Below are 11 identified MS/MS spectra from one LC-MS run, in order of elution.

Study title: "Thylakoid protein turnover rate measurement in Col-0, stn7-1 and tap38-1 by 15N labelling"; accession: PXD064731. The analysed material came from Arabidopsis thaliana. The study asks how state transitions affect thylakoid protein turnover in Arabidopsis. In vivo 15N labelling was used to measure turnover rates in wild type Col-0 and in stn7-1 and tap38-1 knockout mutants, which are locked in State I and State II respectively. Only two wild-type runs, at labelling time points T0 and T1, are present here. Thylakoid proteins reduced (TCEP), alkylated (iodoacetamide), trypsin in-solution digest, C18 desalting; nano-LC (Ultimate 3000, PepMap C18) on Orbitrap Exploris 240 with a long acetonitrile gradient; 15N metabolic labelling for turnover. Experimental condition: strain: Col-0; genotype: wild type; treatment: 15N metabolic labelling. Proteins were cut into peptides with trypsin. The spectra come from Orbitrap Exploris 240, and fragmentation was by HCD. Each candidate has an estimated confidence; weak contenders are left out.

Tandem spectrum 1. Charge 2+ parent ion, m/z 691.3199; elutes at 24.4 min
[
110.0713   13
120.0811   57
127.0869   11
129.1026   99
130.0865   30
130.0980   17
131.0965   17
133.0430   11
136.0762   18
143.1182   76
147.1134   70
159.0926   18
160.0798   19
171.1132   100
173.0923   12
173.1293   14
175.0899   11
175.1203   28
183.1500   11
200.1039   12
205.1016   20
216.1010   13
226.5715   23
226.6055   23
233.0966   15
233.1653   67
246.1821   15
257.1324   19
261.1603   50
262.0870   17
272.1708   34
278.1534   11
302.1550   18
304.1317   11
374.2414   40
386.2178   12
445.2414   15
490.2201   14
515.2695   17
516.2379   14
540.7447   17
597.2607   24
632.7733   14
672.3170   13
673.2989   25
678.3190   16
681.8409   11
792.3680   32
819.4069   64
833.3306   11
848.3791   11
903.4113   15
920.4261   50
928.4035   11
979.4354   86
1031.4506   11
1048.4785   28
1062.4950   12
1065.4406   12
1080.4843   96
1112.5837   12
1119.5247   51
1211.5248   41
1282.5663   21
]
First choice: VAMTC(+57.02)EGC(+57.02)VGAVK, firm
Fragment annotation:
[
110.0713   13 n/a
120.0811   57 n/a
127.0869   11 n/a
129.1026   99 y1-18
130.0865   30 y1-17
130.0980   17 n/a
131.0965   17 n/a
133.0430   11 imm(C(cam))
136.0762   18 n/a
143.1182   76 a2
147.1134   70 y1
159.0926   18 n/a
160.0798   19 n/a
171.1132   100 b2
173.0923   12 n/a
173.1293   14 n/a
175.0899   11 n/a
175.1203   28 n/a
183.1500   11 n/a
200.1039   12 n/a
205.1016   20 MT-28 internal
216.1010   13 n/a
226.5715   23 n/a
226.6055   23 n/a
233.0966   15 MT internal
233.1653   67 n/a
246.1821   15 y2
257.1324   19 n/a
261.1603   50 n/a
262.0870   17 TC(+57.02) internal
272.1708   34 n/a
278.1534   11 n/a
302.1550   18 b3
304.1317   11 AMT internal
374.2414   40 y4
386.2178   12 n/a
445.2414   15 n/a
490.2201   14 y9(2+)
515.2695   17 n/a
516.2379   14 n/a
540.7447   17 y10(2+)
597.2607   24 y11-18(2+)
632.7733   14 y12-18(2+)
672.3170   13 n/a
673.2989   25 n/a
678.3190   16 n/a
681.8409   11 n/a
792.3680   32 n/a
819.4069   64 y8
833.3306   11 n/a
848.3791   11 n/a
903.4113   15 n/a
920.4261   50 n/a
928.4035   11 n/a
979.4354   86 y9
1031.4506   11 n/a
1048.4785   28 n/a
1062.4950   12 n/a
1065.4406   12 n/a
1080.4843   96 y10
1112.5837   12 n/a
1119.5247   51 n/a
1211.5248   41 y11
1282.5663   21 y12
]

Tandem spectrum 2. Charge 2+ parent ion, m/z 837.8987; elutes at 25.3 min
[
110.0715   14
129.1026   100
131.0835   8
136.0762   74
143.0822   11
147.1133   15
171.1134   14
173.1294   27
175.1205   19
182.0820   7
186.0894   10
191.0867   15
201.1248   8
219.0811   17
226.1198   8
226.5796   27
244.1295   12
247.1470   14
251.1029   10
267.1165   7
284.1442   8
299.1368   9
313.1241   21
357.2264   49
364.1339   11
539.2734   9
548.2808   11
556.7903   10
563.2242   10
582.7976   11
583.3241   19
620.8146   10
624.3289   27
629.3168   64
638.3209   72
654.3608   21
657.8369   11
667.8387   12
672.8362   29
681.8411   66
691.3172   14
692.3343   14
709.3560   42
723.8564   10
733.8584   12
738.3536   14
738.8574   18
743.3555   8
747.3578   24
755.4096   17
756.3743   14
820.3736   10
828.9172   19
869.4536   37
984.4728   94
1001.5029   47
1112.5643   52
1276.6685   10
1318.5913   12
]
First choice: SIRPEATNDKYSMY, firm
Fragment annotation:
[
110.0715   14 n/a
129.1026   100 n/a
131.0835   8 n/a
136.0762   74 imm(Y)
143.0822   11 n/a
147.1133   15 n/a
171.1134   14 n/a
173.1294   27 a2
175.1205   19 n/a
182.0820   7 y1
186.0894   10 n/a
191.0867   15 SM-28 internal
201.1248   8 b2
219.0811   17 SM internal
226.1198   8 n/a
226.5796   27 n/a
244.1295   12 DK internal
247.1470   14 n/a
251.1029   10 YS internal
267.1165   7 n/a
284.1442   8 n/a
299.1368   9 n/a
313.1241   21 y2
357.2264   49 b3
364.1339   11 n/a
539.2734   9 n/a
548.2808   11 b10-17(2+)
556.7903   10 b10(2+)
563.2242   10 y4
582.7976   11 n/a
583.3241   19 b5
620.8146   10 n/a
624.3289   27 n/a
629.3168   64 b11-18(2+)
638.3209   72 b11(2+)
654.3608   21 b6
657.8369   11 n/a
667.8387   12 n/a
672.8362   29 b12-18(2+)
681.8411   66 b12(2+)
691.3172   14 y5
692.3343   14 n/a
709.3560   42 n/a
723.8564   10 n/a
733.8584   12 n/a
738.3536   14 b13-18(2+)
738.8574   18 b13-18(2+) isotope
743.3555   8 n/a
747.3578   24 b13(2+)
755.4096   17 b7
756.3743   14 n/a
820.3736   10 n/a
828.9172   19 n/a
869.4536   37 b8
984.4728   94 b9
1001.5029   47 n/a
1112.5643   52 n/a
1276.6685   10 n/a
1318.5913   12 n/a
]

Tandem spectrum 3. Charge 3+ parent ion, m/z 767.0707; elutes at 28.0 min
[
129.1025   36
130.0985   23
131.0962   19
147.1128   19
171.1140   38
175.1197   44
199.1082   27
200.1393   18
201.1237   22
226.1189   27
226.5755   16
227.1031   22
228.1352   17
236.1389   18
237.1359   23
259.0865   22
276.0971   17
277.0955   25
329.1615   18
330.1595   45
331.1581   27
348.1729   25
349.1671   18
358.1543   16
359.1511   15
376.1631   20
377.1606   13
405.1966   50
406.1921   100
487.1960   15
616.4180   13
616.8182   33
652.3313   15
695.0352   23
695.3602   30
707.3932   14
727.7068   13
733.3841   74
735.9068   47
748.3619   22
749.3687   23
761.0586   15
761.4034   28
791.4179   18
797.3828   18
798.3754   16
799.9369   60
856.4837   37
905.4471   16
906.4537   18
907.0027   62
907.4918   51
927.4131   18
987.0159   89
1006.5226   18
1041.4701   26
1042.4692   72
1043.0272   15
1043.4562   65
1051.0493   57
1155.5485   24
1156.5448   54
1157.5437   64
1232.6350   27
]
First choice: TPQC(+57.02)TIQGSIGRPGDDTVLKR, good
Fragment annotation:
[
129.1025   36 n/a
130.0985   23 n/a
131.0962   19 n/a
147.1128   19 n/a
171.1140   38 a2
175.1197   44 y1
199.1082   27 b2
200.1393   18 y3-17(2+)
201.1237   22 n/a
226.1189   27 n/a
226.5755   16 n/a
227.1031   22 n/a
228.1352   17 n/a
236.1389   18 n/a
237.1359   23 n/a
259.0865   22 n/a
276.0971   17 n/a
277.0955   25 n/a
329.1615   18 n/a
330.1595   45 n/a
331.1581   27 n/a
348.1729   25 n/a
349.1671   18 n/a
358.1543   16 n/a
359.1511   15 n/a
376.1631   20 n/a
377.1606   13 n/a
405.1966   50 n/a
406.1921   100 n/a
487.1960   15 b4
616.4180   13 y5
616.8182   33 n/a
652.3313   15 n/a
695.0352   23 n/a
695.3602   30 n/a
707.3932   14 y13(2+)
727.7068   13 n/a
733.3841   74 y20(3+)
735.9068   47 y14(2+)
748.3619   22 n/a
749.3687   23 n/a
761.0586   15 parent-18(3+)
761.4034   28 n/a
791.4179   18 y15-17(2+)
797.3828   18 n/a
798.3754   16 n/a
799.9369   60 y15(2+)
856.4837   37 y16(2+)
905.4471   16 n/a
906.4537   18 n/a
907.0027   62 y17(2+)
907.4918   51 n/a
927.4131   18 n/a
987.0159   89 y18(2+)
1006.5226   18 n/a
1041.4701   26 n/a
1042.4692   72 n/a
1043.0272   15 n/a
1043.4562   65 n/a
1051.0493   57 y19(2+)
1155.5485   24 n/a
1156.5448   54 n/a
1157.5437   64 n/a
1232.6350   27 n/a
]

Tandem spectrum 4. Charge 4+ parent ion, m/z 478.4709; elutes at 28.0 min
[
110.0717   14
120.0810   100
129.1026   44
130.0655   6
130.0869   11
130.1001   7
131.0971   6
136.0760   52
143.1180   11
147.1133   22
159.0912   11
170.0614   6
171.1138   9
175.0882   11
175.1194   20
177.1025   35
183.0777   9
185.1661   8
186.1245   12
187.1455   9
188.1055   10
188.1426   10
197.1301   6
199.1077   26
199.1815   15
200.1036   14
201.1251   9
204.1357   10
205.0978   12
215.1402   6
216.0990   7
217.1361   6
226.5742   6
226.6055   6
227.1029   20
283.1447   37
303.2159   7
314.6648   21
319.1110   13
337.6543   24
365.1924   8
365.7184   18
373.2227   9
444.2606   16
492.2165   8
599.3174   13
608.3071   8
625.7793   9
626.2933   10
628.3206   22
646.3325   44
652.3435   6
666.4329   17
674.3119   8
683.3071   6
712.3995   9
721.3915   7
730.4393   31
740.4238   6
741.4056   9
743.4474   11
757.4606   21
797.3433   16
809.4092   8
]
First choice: IGFDLDHDEKDSSYNR, good
Fragment annotation:
[
110.0717   14 imm(H)
120.0810   100 imm(F)
129.1026   44 n/a
130.0655   6 n/a
130.0869   11 n/a
130.1001   7 n/a
131.0971   6 n/a
136.0760   52 imm(Y)
143.1180   11 a2
147.1133   22 n/a
159.0912   11 n/a
170.0614   6 n/a
171.1138   9 b2
175.0882   11 n/a
175.1194   20 y1
177.1025   35 n/a
183.0777   9 n/a
185.1661   8 n/a
186.1245   12 n/a
187.1455   9 n/a
188.1055   10 n/a
188.1426   10 n/a
197.1301   6 n/a
199.1077   26 n/a
199.1815   15 n/a
200.1036   14 n/a
201.1251   9 n/a
204.1357   10 n/a
205.0978   12 n/a
215.1402   6 n/a
216.0990   7 n/a
217.1361   6 n/a
226.5742   6 n/a
226.6055   6 n/a
227.1029   20 n/a
283.1447   37 n/a
303.2159   7 n/a
314.6648   21 n/a
319.1110   13 n/a
337.6543   24 n/a
365.1924   8 n/a
365.7184   18 n/a
373.2227   9 n/a
444.2606   16 n/a
492.2165   8 n/a
599.3174   13 n/a
608.3071   8 n/a
625.7793   9 y10(2+)
626.2933   10 y5
628.3206   22 n/a
646.3325   44 n/a
652.3435   6 n/a
666.4329   17 n/a
674.3119   8 n/a
683.3071   6 n/a
712.3995   9 n/a
721.3915   7 n/a
730.4393   31 n/a
740.4238   6 n/a
741.4056   9 n/a
743.4474   11 n/a
757.4606   21 n/a
797.3433   16 y13(2+)
809.4092   8 n/a
]

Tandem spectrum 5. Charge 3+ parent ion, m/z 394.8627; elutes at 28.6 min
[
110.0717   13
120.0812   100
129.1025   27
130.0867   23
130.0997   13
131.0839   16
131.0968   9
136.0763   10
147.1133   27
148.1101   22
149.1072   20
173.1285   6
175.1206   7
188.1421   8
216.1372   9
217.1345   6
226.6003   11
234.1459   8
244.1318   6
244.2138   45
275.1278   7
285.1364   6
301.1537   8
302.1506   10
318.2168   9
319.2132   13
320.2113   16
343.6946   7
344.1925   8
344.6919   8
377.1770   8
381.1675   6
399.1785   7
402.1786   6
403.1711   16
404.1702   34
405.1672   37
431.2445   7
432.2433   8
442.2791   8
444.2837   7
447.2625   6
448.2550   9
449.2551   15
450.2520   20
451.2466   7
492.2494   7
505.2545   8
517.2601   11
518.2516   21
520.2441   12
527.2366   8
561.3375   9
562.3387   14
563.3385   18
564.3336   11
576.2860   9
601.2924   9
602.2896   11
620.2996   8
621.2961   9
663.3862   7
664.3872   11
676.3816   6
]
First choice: HFNAGFNFTK, good
Fragment annotation:
[
110.0717   13 imm(H)
120.0812   100 imm(F)
129.1025   27 y1-18
130.0867   23 y1-17
130.0997   13 n/a
131.0839   16 n/a
131.0968   9 n/a
136.0763   10 n/a
147.1133   27 y1
148.1101   22 n/a
149.1072   20 n/a
173.1285   6 n/a
175.1206   7 n/a
188.1421   8 n/a
216.1372   9 n/a
217.1345   6 n/a
226.6003   11 n/a
234.1459   8 n/a
244.1318   6 n/a
244.2138   45 n/a
275.1278   7 n/a
285.1364   6 b2
301.1537   8 n/a
302.1506   10 n/a
318.2168   9 n/a
319.2132   13 n/a
320.2113   16 n/a
343.6946   7 n/a
344.1925   8 n/a
344.6919   8 n/a
377.1770   8 n/a
381.1675   6 b3-18
399.1785   7 b3
402.1786   6 n/a
403.1711   16 n/a
404.1702   34 n/a
405.1672   37 n/a
431.2445   7 n/a
432.2433   8 n/a
442.2791   8 n/a
444.2837   7 n/a
447.2625   6 n/a
448.2550   9 n/a
449.2551   15 n/a
450.2520   20 n/a
451.2466   7 n/a
492.2494   7 y4-17
505.2545   8 n/a
517.2601   11 n/a
518.2516   21 n/a
520.2441   12 n/a
527.2366   8 b5
561.3375   9 n/a
562.3387   14 n/a
563.3385   18 n/a
564.3336   11 n/a
576.2860   9 n/a
601.2924   9 n/a
602.2896   11 n/a
620.2996   8 n/a
621.2961   9 n/a
663.3862   7 n/a
664.3872   11 n/a
676.3816   6 n/a
]

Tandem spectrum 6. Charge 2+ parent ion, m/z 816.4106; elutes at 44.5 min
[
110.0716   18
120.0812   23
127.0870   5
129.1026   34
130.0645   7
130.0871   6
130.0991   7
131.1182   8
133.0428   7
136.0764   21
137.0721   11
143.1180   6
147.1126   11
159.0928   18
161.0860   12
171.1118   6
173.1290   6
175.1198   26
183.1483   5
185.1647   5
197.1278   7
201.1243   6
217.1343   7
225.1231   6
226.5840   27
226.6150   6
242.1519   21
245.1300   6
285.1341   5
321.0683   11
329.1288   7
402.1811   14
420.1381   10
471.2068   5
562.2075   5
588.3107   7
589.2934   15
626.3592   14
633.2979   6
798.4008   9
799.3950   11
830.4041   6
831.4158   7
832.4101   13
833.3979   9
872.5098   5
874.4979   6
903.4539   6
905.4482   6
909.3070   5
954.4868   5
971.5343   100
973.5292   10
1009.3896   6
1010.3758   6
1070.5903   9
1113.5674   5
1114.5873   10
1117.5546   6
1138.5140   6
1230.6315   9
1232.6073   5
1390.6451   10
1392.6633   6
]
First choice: LQC(+57.02)C(+57.02)VPFTPVTGPR, good
Fragment annotation:
[
110.0716   18 n/a
120.0812   23 imm(F)
127.0870   5 n/a
129.1026   34 n/a
130.0645   7 n/a
130.0871   6 n/a
130.0991   7 n/a
131.1182   8 n/a
133.0428   7 imm(C(cam))
136.0764   21 n/a
137.0721   11 n/a
143.1180   6 n/a
147.1126   11 n/a
159.0928   18 n/a
161.0860   12 n/a
171.1118   6 n/a
173.1290   6 n/a
175.1198   26 y1
183.1483   5 n/a
185.1647   5 n/a
197.1278   7 n/a
201.1243   6 n/a
217.1343   7 n/a
225.1231   6 b2-17
226.5840   27 n/a
226.6150   6 n/a
242.1519   21 b2
245.1300   6 n/a
285.1341   5 n/a
321.0683   11 n/a
329.1288   7 n/a
402.1811   14 b3
420.1381   10 C(+57.02)C(+57.02)V internal
471.2068   5 n/a
562.2075   5 b4
588.3107   7 n/a
589.2934   15 n/a
626.3592   14 y6
633.2979   6 n/a
798.4008   9 n/a
799.3950   11 n/a
830.4041   6 n/a
831.4158   7 n/a
832.4101   13 n/a
833.3979   9 n/a
872.5098   5 n/a
874.4979   6 n/a
903.4539   6 n/a
905.4482   6 n/a
909.3070   5 n/a
954.4868   5 y9-17
971.5343   100 y9
973.5292   10 n/a
1009.3896   6 n/a
1010.3758   6 n/a
1070.5903   9 y10
1113.5674   5 n/a
1114.5873   10 n/a
1117.5546   6 n/a
1138.5140   6 n/a
1230.6315   9 y11
1232.6073   5 n/a
1390.6451   10 y12
1392.6633   6 n/a
]

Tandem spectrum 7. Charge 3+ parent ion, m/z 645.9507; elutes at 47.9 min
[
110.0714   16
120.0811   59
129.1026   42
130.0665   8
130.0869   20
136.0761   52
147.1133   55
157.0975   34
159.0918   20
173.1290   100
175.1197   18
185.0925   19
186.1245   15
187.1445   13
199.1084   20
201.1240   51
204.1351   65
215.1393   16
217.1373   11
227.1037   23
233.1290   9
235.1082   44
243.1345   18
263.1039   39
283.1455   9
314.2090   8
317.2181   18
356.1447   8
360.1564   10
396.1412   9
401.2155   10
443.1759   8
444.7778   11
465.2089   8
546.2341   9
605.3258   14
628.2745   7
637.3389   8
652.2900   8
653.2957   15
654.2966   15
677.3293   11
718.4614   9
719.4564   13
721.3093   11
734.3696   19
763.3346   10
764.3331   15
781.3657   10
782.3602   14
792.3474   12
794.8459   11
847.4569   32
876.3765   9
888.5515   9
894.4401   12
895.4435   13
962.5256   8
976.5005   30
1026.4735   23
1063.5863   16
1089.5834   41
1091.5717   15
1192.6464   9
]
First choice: SPYFWDNPHDFEPER, firm
Fragment annotation:
[
110.0714   16 imm(H)
120.0811   59 imm(F)
129.1026   42 n/a
130.0665   8 n/a
130.0869   20 n/a
136.0761   52 imm(Y)
147.1133   55 n/a
157.0975   34 a2
159.0918   20 imm(W)
173.1290   100 n/a
175.1197   18 y1
185.0925   19 b2
186.1245   15 n/a
187.1445   13 n/a
199.1084   20 n/a
201.1240   51 n/a
204.1351   65 n/a
215.1393   16 n/a
217.1373   11 n/a
227.1037   23 n/a
233.1290   9 n/a
235.1082   44 n/a
243.1345   18 n/a
263.1039   39 n/a
283.1455   9 n/a
314.2090   8 n/a
317.2181   18 n/a
356.1447   8 EPE internal
360.1564   10 n/a
396.1412   9 n/a
401.2155   10 y3
443.1759   8 n/a
444.7778   11 n/a
465.2089   8 y7(2+)
546.2341   9 n/a
605.3258   14 n/a
628.2745   7 y10(2+)
637.3389   8 n/a
652.2900   8 n/a
653.2957   15 n/a
654.2966   15 n/a
677.3293   11 y5
718.4614   9 n/a
719.4564   13 n/a
721.3093   11 y11(2+)
734.3696   19 n/a
763.3346   10 n/a
764.3331   15 n/a
781.3657   10 n/a
782.3602   14 n/a
792.3474   12 y6
794.8459   11 y12(2+)
847.4569   32 n/a
876.3765   9 y13(2+)
888.5515   9 n/a
894.4401   12 n/a
895.4435   13 n/a
962.5256   8 n/a
976.5005   30 n/a
1026.4735   23 y8
1063.5863   16 n/a
1089.5834   41 n/a
1091.5717   15 n/a
1192.6464   9 n/a
]
Probably co-isolated: TVLELETELSR/2 at m/z 645.35, with 201.1240 b2, 314.2090 b3, 605.3258 y5, 734.3696 y6, 847.4569 y7, 976.5005 y8, 1089.5834 y9

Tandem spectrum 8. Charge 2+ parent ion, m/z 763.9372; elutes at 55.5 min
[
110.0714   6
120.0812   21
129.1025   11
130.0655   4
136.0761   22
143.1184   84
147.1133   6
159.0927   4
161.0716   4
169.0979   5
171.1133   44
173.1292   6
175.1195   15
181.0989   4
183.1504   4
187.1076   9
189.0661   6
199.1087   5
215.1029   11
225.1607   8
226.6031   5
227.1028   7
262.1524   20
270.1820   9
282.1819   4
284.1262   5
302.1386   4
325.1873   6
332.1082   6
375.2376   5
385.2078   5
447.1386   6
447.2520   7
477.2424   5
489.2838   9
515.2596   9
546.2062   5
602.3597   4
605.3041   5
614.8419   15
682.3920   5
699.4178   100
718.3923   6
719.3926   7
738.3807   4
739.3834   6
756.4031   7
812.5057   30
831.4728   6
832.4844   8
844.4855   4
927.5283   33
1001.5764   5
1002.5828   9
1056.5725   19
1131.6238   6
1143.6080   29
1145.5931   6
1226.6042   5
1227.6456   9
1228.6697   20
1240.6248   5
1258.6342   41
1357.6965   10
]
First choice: VSLPEGLLLQSQSR, firm
Fragment annotation:
[
110.0714   6 n/a
120.0812   21 n/a
129.1025   11 n/a
130.0655   4 n/a
136.0761   22 n/a
143.1184   84 n/a
147.1133   6 n/a
159.0927   4 n/a
161.0716   4 n/a
169.0979   5 b2-18
171.1133   44 n/a
173.1292   6 n/a
175.1195   15 y1
181.0989   4 n/a
183.1504   4 n/a
187.1076   9 b2
189.0661   6 n/a
199.1087   5 n/a
215.1029   11 n/a
225.1607   8 n/a
226.6031   5 n/a
227.1028   7 n/a
262.1524   20 y2
270.1820   9 n/a
282.1819   4 b3-18
284.1262   5 n/a
302.1386   4 n/a
325.1873   6 n/a
332.1082   6 n/a
375.2376   5 n/a
385.2078   5 n/a
447.1386   6 n/a
447.2520   7 n/a
477.2424   5 y4
489.2838   9 n/a
515.2596   9 n/a
546.2062   5 n/a
602.3597   4 n/a
605.3041   5 y5
614.8419   15 n/a
682.3920   5 n/a
699.4178   100 n/a
718.3923   6 y6
719.3926   7 n/a
738.3807   4 n/a
739.3834   6 n/a
756.4031   7 n/a
812.5057   30 n/a
831.4728   6 y7
832.4844   8 n/a
844.4855   4 n/a
927.5283   33 y8-17
1001.5764   5 y9
1002.5828   9 n/a
1056.5725   19 n/a
1131.6238   6 n/a
1143.6080   29 n/a
1145.5931   6 n/a
1226.6042   5 n/a
1227.6456   9 n/a
1228.6697   20 n/a
1240.6248   5 n/a
1258.6342   41 n/a
1357.6965   10 n/a
]
Probably co-isolated: GIVDSEDLPLNISR/2 at m/z 764.41, with 171.1133 b2, 270.1820 b3, 375.2376 y3, 385.2078 b4, 602.3597 y5, 699.4178 y6, 812.5057 y7, 1056.5725 y9, 1143.6080 y10, 1258.6342 y11, 1357.6965 y12

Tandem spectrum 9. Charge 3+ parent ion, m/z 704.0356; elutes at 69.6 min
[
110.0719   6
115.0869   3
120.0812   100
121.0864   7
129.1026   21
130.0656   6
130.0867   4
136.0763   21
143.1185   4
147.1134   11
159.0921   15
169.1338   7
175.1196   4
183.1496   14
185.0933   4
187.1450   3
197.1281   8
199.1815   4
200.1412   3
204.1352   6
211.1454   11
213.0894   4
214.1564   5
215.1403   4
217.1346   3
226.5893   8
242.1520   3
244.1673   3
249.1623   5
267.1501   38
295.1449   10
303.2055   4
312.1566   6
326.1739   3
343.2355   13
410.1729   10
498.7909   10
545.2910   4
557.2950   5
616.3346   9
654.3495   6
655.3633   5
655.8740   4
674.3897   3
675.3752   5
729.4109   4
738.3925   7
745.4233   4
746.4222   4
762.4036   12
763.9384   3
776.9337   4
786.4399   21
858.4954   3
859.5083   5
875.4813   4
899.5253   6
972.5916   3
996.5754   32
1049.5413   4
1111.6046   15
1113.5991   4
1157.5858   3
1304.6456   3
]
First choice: YKEFGIPVDWLSDTGVVGK, good
Fragment annotation:
[
110.0719   6 n/a
115.0869   3 n/a
120.0812   100 imm(F)
121.0864   7 imm(F) isotope
129.1026   21 y1-18
130.0656   6 n/a
130.0867   4 y1-17
136.0763   21 imm(Y)
143.1185   4 n/a
147.1134   11 y1
159.0921   15 imm(W)
169.1338   7 n/a
175.1196   4 n/a
183.1496   14 n/a
185.0933   4 n/a
187.1450   3 n/a
197.1281   8 n/a
199.1815   4 n/a
200.1412   3 n/a
204.1352   6 y2
211.1454   11 n/a
213.0894   4 n/a
214.1564   5 n/a
215.1403   4 n/a
217.1346   3 n/a
226.5893   8 n/a
242.1520   3 n/a
244.1673   3 n/a
249.1623   5 n/a
267.1501   38 n/a
295.1449   10 n/a
303.2055   4 y3
312.1566   6 PVD internal
326.1739   3 n/a
343.2355   13 n/a
410.1729   10 n/a
498.7909   10 n/a
545.2910   4 n/a
557.2950   5 n/a
616.3346   9 n/a
654.3495   6 n/a
655.3633   5 n/a
655.8740   4 n/a
674.3897   3 n/a
675.3752   5 y7
729.4109   4 n/a
738.3925   7 b6
745.4233   4 n/a
746.4222   4 n/a
762.4036   12 y8
763.9384   3 n/a
776.9337   4 n/a
786.4399   21 n/a
858.4954   3 n/a
859.5083   5 n/a
875.4813   4 y9
899.5253   6 n/a
972.5916   3 n/a
996.5754   32 n/a
1049.5413   4 b9
1111.6046   15 n/a
1113.5991   4 n/a
1157.5858   3 n/a
1304.6456   3 n/a
]
Probably co-isolated: FFDPLGLASDPVK/2 at m/z 703.37, with 295.1449 b2, 343.2355 y3, 410.1729 b3, 616.3346 y6, 786.4399 y8, 899.5253 y9, 996.5754 y10, 1111.6046 y11

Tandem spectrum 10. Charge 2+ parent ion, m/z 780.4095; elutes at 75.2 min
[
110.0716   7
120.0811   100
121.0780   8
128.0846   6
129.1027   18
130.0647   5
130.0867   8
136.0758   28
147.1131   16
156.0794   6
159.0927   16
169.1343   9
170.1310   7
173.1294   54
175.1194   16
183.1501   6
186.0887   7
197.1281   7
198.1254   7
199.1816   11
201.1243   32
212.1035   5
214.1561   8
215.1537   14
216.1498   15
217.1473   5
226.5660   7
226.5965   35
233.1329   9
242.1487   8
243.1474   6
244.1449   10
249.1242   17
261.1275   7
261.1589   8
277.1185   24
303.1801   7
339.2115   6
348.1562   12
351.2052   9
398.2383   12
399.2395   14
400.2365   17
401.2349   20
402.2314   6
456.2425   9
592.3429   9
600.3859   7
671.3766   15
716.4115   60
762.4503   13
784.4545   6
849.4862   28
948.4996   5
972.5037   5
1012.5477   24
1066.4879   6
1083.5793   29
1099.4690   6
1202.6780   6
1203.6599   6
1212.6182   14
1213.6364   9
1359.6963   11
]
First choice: SIFEAYSGILQGFK, firm
Fragment annotation:
[
110.0716   7 n/a
120.0811   100 imm(F)
121.0780   8 n/a
128.0846   6 n/a
129.1027   18 y1-18
130.0647   5 n/a
130.0867   8 y1-17
136.0758   28 imm(Y)
147.1131   16 y1
156.0794   6 n/a
159.0927   16 n/a
169.1343   9 n/a
170.1310   7 n/a
173.1294   54 a2
175.1194   16 n/a
183.1501   6 n/a
186.0887   7 QG internal
197.1281   7 n/a
198.1254   7 n/a
199.1816   11 n/a
201.1243   32 b2
212.1035   5 n/a
214.1561   8 LQ-28 internal
215.1537   14 n/a
216.1498   15 n/a
217.1473   5 n/a
226.5660   7 n/a
226.5965   35 n/a
233.1329   9 n/a
242.1487   8 LQ internal
243.1474   6 n/a
244.1449   10 n/a
249.1242   17 FE-28 internal
261.1275   7 n/a
261.1589   8 IF internal
277.1185   24 FE internal
303.1801   7 n/a
339.2115   6 n/a
348.1562   12 FEA internal
351.2052   9 y3
398.2383   12 n/a
399.2395   14 n/a
400.2365   17 n/a
401.2349   20 n/a
402.2314   6 n/a
456.2425   9 n/a
592.3429   9 y5
600.3859   7 n/a
671.3766   15 n/a
716.4115   60 n/a
762.4503   13 y7
784.4545   6 n/a
849.4862   28 y8
948.4996   5 n/a
972.5037   5 n/a
1012.5477   24 y9
1066.4879   6 n/a
1083.5793   29 y10
1099.4690   6 n/a
1202.6780   6 n/a
1203.6599   6 n/a
1212.6182   14 y11
1213.6364   9 n/a
1359.6963   11 y12
]

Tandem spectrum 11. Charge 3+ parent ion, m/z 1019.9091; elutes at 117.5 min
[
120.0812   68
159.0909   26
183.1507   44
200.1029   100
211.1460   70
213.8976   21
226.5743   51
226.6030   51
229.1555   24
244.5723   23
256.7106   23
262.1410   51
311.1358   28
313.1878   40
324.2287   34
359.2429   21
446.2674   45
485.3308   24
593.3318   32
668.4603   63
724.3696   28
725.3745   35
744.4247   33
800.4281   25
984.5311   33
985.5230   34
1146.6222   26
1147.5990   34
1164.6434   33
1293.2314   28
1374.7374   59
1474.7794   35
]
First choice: AQLFDFNLTLPIIVVEFLFLMFALDK, good
Fragment annotation:
[
120.0812   68 imm(F)
159.0909   26 n/a
183.1507   44 n/a
200.1029   100 b2
211.1460   70 n/a
213.8976   21 n/a
226.5743   51 n/a
226.6030   51 n/a
229.1555   24 n/a
244.5723   23 n/a
256.7106   23 n/a
262.1410   51 y2
311.1358   28 n/a
313.1878   40 b3
324.2287   34 LPI internal
359.2429   21 n/a
446.2674   45 y4
485.3308   24 n/a
593.3318   32 y5
668.4603   63 n/a
724.3696   28 y6
725.3745   35 n/a
744.4247   33 n/a
800.4281   25 n/a
984.5311   33 y8
985.5230   34 n/a
1146.6222   26 n/a
1147.5990   34 n/a
1164.6434   33 n/a
1293.2314   28 n/a
1374.7374   59 n/a
1474.7794   35 n/a
]